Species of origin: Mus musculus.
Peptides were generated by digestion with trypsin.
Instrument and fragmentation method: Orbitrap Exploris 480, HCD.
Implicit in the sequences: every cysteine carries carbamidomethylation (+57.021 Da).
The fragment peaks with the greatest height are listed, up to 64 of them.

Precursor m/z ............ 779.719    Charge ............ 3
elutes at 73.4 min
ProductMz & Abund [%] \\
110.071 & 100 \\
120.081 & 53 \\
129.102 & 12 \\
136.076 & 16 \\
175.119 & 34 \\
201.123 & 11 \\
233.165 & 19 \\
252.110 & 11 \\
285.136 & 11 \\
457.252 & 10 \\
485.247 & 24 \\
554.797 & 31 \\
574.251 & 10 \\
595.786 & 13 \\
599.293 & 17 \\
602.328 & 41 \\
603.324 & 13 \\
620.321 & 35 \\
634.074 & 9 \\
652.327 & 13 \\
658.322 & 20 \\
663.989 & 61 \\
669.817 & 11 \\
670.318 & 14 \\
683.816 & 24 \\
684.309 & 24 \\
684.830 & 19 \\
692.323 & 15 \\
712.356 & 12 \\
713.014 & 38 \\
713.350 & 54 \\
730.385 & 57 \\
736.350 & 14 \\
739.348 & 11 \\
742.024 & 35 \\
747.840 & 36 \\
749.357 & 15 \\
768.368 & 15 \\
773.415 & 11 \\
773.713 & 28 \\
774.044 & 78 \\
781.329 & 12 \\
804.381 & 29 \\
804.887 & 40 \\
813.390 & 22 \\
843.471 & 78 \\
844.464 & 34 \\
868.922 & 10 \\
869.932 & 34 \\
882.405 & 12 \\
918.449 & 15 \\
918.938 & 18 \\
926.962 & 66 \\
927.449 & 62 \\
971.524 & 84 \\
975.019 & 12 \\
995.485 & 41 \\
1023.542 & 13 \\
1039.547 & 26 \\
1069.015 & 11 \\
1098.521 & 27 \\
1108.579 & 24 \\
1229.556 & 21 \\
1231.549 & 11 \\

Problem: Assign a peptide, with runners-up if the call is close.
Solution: LSFHNLQEEMHQLQGQLER - very high

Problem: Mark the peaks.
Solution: 110.071 is Imm-H; 971.524 is y(8); 843.471 is y(7); 774.044 is prec-NH3(3+); 926.962 is y(15)(2+); 663.989 is y(16)(3+); 730.385 is y(6); 713.350 is y(6)-NH3; 120.081 is Imm-F; 995.485 is y(16)(2+); 602.328 is y(5); 804.887 is y(13)-NH3(2+); 713.014 is y(17)(3+); 747.840 is b(12)(2+); 620.321 is y(10)(2+); 742.024 is y(18)(3+); 869.932 is y(14)(2+); 175.119 is y(1); 554.797 is y(9)(2+); 804.381 is b(13)(2+); 773.713 is prec-H2O(3+); 1098.521 is b(9); 683.816 is b(11)(2+); 1108.579 is y(9); 485.247 is b(4); 813.390 is y(13)(2+); 1229.556 is b(10); 684.830 is y(11)(2+); 599.293 is b(5); 749.357 is y(12)(2+); 918.449 is y(15)-NH3(2+); 285.136 is int(FH); 201.123 is b(2); 1069.015 is y(17)(2+); 252.110 is int(HN); 457.252 is a(4)